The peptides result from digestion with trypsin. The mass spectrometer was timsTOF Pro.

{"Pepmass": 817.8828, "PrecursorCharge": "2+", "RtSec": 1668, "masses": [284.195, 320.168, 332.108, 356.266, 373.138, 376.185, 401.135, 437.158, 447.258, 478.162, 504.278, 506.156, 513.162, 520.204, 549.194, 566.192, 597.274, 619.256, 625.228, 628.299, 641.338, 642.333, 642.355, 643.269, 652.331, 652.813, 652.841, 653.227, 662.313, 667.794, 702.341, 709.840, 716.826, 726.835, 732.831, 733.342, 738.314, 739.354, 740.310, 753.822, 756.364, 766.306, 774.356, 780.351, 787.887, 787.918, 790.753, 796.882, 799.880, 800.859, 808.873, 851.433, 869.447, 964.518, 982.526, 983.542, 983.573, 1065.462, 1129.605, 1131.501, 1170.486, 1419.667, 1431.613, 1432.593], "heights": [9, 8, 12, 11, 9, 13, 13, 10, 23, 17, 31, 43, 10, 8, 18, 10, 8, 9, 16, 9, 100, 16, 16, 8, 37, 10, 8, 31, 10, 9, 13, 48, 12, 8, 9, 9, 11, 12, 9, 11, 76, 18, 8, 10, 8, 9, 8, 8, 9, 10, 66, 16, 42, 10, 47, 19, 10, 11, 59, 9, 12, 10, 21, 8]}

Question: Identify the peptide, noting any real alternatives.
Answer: SEDC(pam)FILDHGKDGK, firm, 99%

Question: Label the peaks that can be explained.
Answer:
332.108: b3
447.258: y4
478.162: a4
504.278: y5
506.156: b4
566.192: int(EDC(pam)F)
625.228: a5
641.338: y6
652.331: y11++
653.227: b5
709.840: y12++
738.314: a6
756.364: y7
766.306: b6
774.356: y13++
808.873: p-H2O++
851.433: y8-H2O
869.447: y8
964.518: y9-H2O
982.526: y9
1129.605: y10
1170.486: b10-H2O
1431.613: b12

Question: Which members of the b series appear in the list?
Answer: b3, b4, b5, b6 and b12.